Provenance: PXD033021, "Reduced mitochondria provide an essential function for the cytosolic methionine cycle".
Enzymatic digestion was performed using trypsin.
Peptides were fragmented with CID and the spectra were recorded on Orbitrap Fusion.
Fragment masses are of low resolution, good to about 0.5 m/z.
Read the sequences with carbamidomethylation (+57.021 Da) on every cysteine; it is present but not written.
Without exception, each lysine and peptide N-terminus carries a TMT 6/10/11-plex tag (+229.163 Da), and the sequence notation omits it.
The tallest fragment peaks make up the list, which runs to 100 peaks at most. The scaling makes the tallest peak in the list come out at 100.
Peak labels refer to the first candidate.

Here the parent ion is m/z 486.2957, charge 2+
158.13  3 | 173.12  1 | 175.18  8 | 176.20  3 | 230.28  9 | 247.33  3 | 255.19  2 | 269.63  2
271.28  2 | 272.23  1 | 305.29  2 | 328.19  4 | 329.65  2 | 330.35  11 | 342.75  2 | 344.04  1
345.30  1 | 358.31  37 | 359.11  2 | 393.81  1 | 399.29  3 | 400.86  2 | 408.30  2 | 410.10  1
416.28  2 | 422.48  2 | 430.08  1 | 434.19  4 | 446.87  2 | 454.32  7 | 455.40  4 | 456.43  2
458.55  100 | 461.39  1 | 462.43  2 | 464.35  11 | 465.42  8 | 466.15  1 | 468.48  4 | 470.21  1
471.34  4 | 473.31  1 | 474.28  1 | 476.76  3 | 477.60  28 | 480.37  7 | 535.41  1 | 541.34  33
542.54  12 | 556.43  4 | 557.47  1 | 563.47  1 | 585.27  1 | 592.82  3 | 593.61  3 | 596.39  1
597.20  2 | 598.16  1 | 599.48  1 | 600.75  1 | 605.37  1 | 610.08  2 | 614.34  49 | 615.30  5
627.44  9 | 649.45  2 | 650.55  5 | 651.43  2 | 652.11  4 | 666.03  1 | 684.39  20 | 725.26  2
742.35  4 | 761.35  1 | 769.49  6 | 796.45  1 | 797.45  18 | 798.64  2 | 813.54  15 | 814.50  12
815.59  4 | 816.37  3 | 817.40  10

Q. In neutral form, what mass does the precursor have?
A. The value is 970.577 Da, the product of (m/z − 1.00728) and 2.

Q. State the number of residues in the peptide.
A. Residue count: 7.

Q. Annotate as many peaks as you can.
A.
y1 +R	175.18
y4 +AGL	416.28
y6 +PT	614.34
b1 +Q	358.31
b3 +PT	556.43
b4 +A	627.44
b5 +G	684.39
b6 +L	797.45
y1-NH3	158.13
y3-NH3	328.19
y4-NH3	399.29
a1	330.35
a6	769.49
precursor-H2O++	477.60
b3 isotope	557.47
y6 isotope	615.30
b6 isotope	798.64

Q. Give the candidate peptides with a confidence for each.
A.
1. QPTAGLR 98%

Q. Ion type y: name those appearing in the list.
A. y1, y4 and y6.

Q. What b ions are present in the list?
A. b1, b3, b4, b5 and b6.